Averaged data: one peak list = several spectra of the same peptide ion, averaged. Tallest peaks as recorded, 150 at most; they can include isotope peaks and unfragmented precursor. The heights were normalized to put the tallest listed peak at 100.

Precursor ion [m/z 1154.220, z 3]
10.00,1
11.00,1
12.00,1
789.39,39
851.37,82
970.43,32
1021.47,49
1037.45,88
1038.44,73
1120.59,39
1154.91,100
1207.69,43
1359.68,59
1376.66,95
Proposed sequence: ADEQTM(+15.99)IVSAAPQVVSELDTPAAVSVVDGEEMR
How sure: 0.40
Alternative assignments: ADEQTMIVSAAPQVVSELDTPAAVSVVDGEEM(+15.99)R [0.20]
The fragments leave the site open.
Assignments (first sequence): 1021.47: y9, 1120.59: y10, 1359.68: y13

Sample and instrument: The origin of the sample is Escherichia coli. Ions fragmented via HCD. Expect fragment mass errors of up to 0.5 m/z.